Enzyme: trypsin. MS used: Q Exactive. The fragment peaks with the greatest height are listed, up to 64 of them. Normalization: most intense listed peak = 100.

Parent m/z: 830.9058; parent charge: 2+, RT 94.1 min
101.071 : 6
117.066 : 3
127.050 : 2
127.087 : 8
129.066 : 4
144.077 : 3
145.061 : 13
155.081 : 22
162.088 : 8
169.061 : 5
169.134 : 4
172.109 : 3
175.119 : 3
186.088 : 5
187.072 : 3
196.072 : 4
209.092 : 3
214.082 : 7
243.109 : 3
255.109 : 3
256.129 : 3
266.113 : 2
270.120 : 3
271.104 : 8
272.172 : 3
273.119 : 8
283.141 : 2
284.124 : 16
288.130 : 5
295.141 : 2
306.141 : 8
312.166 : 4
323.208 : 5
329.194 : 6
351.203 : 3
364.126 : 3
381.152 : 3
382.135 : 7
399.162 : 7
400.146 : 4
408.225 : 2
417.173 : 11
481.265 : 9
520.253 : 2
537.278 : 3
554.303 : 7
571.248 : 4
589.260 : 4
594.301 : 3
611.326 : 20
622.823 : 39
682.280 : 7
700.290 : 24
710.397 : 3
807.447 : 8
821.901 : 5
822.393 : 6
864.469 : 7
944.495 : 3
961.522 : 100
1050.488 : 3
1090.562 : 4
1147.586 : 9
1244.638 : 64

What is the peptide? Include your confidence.
GSSGQPGEPGPVGPQGPR
Certainty: firm, 99%

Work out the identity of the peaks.
175.12 y1, 272.17 y2, 329.19 y3, 554.30 y5, 611.33 y6, 710.40 y7, 807.45 y8, 864.47 y9, 961.52 y10, 481.27 y10²⁺, 1090.56 y11, 1147.59 y12, 1244.64 y13, 622.82 y13²⁺, 145.06 b2, 417.17 b5, 571.25 b7, 700.29 b8, 1050.49 b12, 312.17 y3-NH3, 537.28 y5-NH3, 594.30 y6-NH3, 944.50 y10-NH3, 127.05 b2-H2O, 214.08 b3-H2O, 271.10 b4-H2O, 399.16 b5-H2O, 400.15 b5-NH3, 682.28 b8-H2O, 117.07 a2, 821.90 precursor-H2O²⁺, 822.39 precursor-NH3²⁺, 127.09 internal-PG-CO, 155.08 internal-PG, 169.06 internal-GE-H2O, 186.09 internal-GQ, 187.07 internal-GE, 255.11 internal-SGQ-H2O, 266.11 internal-PGE-H2O, 273.12 internal-SGQ, 283.14 internal-GQP, 284.12 internal-PGE, 351.20 internal-PGPV, 408.23 internal-PGPVG, 101.07 imm Q

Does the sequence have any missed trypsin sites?
It has none.

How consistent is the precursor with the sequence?
Expected m/z 830.9055; deviation +0.3 ppm.